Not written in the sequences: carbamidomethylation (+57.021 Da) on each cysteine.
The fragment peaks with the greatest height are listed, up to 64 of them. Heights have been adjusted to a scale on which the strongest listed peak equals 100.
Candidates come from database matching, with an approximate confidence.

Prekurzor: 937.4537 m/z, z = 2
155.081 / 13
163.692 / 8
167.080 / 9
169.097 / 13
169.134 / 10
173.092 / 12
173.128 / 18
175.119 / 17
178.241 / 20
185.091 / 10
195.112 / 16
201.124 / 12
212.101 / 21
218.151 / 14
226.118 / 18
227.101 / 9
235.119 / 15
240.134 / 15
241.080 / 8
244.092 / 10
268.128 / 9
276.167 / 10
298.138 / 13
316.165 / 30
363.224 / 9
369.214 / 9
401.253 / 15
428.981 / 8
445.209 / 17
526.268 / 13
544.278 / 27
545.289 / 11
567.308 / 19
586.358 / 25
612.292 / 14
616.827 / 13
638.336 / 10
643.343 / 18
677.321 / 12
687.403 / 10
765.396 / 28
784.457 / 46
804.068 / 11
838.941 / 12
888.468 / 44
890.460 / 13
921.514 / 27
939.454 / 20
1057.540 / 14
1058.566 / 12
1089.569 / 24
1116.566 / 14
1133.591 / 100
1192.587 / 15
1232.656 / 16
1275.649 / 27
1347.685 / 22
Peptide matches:
* VFS[Phospho]LDVPDHPTPTGLAK	very likely
Modified residues: phosphorylation on S3
Precursor error: -5.0 ppm
Intensity explained: 50%
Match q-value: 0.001
Source protein: Protein phosphatase 1 regulatory subunit 29 (Elfn2, Q68FM6)
Residues: 645-661
Precursor neutral mass: 1872.893 Da
Annotated peaks:
* 218.151 = y2
* 586.358 = y6
* 687.403 = y7
* 784.457 = y8
* 921.514 = y9
* 1133.591 = y11
* 567.308 = y11(2+)
* 1232.656 = y12
* 616.827 = y12(2+)
* 1347.685 = y13
* 201.124 = y2-NH3
* 1116.566 = y11-NH3
* 765.396 = y15-H3PO4(2+)
* 838.941 = y16-H3PO4(2+)
* 316.165 = b3-H3PO4
* 544.278 = b5-H3PO4
* 643.343 = b6-H3PO4
* 888.468 = p-H3PO4(2+)
* 235.119 = internal HP
* 369.214 = internal PTGL

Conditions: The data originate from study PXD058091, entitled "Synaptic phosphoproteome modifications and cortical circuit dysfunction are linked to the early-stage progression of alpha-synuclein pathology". Sample source (organism): Mus musculus. The sample: strain: C57; material: sensorimotor cortex homogenate; treatment: alpha-synuclein preformed fibrils; time: 3 months post-injection; extract: phosphopeptide enrichment (PolyMAC). The protease used was trypsin. MS2 spectra: HCD, acquired on Orbitrap Fusion Lumos.